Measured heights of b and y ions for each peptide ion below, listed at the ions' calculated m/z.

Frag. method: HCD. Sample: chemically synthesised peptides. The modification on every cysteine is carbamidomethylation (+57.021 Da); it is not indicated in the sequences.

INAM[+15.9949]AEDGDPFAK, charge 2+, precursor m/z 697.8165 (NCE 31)
147.113; 24 "y1" / 218.150; 17 "y2"
228.134; 44 "b2" / 299.171; 32 "b3"
446.207; 12 "b4" / 462.271; 100 "y4"
517.244; 6 "b5" / 548.734; 8 "y10++"
634.320; 28 "y6" / 641.274; 5 "y12++"
749.346; 21 "y7" / 878.389; 28 "y8"
949.426; 52 "y9" / 1096.462; 14 "y10"
1167.499; 19 "y11"

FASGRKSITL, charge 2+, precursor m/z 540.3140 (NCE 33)
132.102; 19 "y1" / 219.113; 42 "b2"
233.150; 57 "y2" / 306.145; 7 "b3"
424.243; 17 "b8++" / 431.261; 19 "y8++"
466.780; 38 "y9++" / 474.767; 23 "b9++"
734.394; 13 "b7" / 774.483; 9 "y7"
847.478; 43 "b8" / 861.515; 100 "y8"
932.552; 43 "y9"

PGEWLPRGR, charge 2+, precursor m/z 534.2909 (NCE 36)
155.081; 39 "b2" / 175.119; 100 "y1"
232.140; 15 "y2" / 284.124; 69 "b3"
392.732; 64 "y6++" / 470.203; 31 "b4"
485.294; 46 "y4" / 485.764; 13 "y8++"
583.287; 15 "b5" / 784.458; 10 "y6"
970.522; 15 "y8"

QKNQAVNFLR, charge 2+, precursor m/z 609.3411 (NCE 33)
175.119; 26 "y1" / 257.161; 5 "b2"
288.203; 6 "y2" / 371.204; 14 "b3"
435.271; 10 "y3" / 499.262; 2 "b4"
545.312; 18 "y9++" / 549.314; 39 "y4"
648.383; 42 "y5" / 719.420; 54 "y6"
847.478; 46 "y7" / 961.521; 100 "y8"
1089.616; 2 "y9"

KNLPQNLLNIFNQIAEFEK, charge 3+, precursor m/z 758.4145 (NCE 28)
147.113; 44 "y1" / 348.195; 23 "b6++"
356.229; 37 "b3" / 404.737; 21 "b7++"
423.224; 24 "y3" / 461.279; 10 "b8++"
518.301; 41 "b9++" / 552.266; 23 "y4"
563.282; 20 "y9++" / 574.843; 61 "b10++"
623.304; 72 "y5" / 695.383; 35 "b6"
736.388; 52 "y6" / 769.428; 21 "b13++"
808.468; 47 "b7" / 864.446; 56 "y7"
921.552; 27 "b8" / 959.507; 25 "y16++"
978.489; 100 "y8" / 1035.595; 67 "b9"
1125.557; 94 "y9" / 1148.679; 35 "b10"
1352.684; 35 "y11"

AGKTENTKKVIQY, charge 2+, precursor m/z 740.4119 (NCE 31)
129.066; 4 "b2" / 182.081; 13 "y1"
257.161; 23 "b3" / 310.140; 50 "y2"
358.208; 32 "b4" / 423.224; 11 "y3"
479.769; 8 "b9++" / 487.251; 20 "b5"
529.304; 25 "b10++" / 585.846; 64 "b11++"
612.335; 12 "y10++" / 649.875; 100 "b12++"
650.387; 70 "y5" / 676.383; 16 "y11++"
704.893; 12 "y12++" / 778.482; 9 "y6"
830.437; 22 "b8" / 879.530; 15 "y7"
958.532; 21 "b9" / 993.573; 16 "y8"
1057.600; 36 "b10" / 1122.615; 21 "y9"
1170.684; 64 "b11" / 1223.663; 23 "y10"

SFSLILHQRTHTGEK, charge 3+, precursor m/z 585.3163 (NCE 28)
147.113; 5 "y1" / 235.108; 18 "b2"
276.155; 1 "y2" / 322.140; 7 "b3"
333.177; 2 "y3" / 434.225; 2 "y4"
435.224; 3 "b4" / 478.749; 3 "y8++"
547.279; 11 "y9++" / 603.821; 17 "y10++"
660.363; 22 "y11++" / 660.862; 19 "b11++"
672.331; 1 "y6" / 716.905; 18 "y12++"
760.421; 100 "y13++" / 804.418; 3 "b14++"
828.432; 1 "y7" / 833.955; 1 "y14++"
956.491; 1 "y8" / 1093.550; 1 "y9"

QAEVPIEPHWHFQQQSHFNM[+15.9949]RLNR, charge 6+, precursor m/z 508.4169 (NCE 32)
175.119; 78 "y1" / 200.103; 36 "b2"
329.146; 54 "b3" / 397.533; 13 "y9+++"
428.214; 89 "b4" / 440.219; 16 "y10+++"
483.751; 50 "y7++" / 525.267; 69 "b5"
552.280; 65 "y8++" / 574.615; 21 "y13+++"
594.296; 100 "b10++" / 595.796; 95 "y9++"
620.301; 87 "y14+++" / 659.825; 87 "y10++"
682.327; 51 "y15+++" / 723.855; 52 "y11++"
728.014; 50 "y16+++" / 736.359; 22 "b12++"
760.364; 84 "y17+++" / 787.884; 57 "y12++"
861.418; 49 "y13++" / 929.948; 39 "y14++"
1022.987; 19 "y15++"

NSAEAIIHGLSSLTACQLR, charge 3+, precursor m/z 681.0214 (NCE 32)
175.119; 24 "y1" / 202.082; 65 "b2"
273.119; 23 "b3" / 288.203; 12 "y2"
402.162; 9 "b4" / 416.262; 14 "y3"
576.292; 43 "y4" / 647.329; 59 "y5"
647.344; 59 "b13++" / 671.848; 72 "y12++"
728.390; 20 "y13++" / 748.377; 100 "y6"
784.932; 9 "y14++" / 820.451; 30 "y15++"
861.461; 19 "y7" / 884.972; 49 "y16++"
920.491; 67 "y17++" / 948.493; 24 "y8"
964.007; 11 "y18++" / 1006.532; 10 "b10"
1035.525; 52 "y9" / 1148.609; 16 "y10"
1205.631; 69 "y11" / 1342.690; 33 "y12"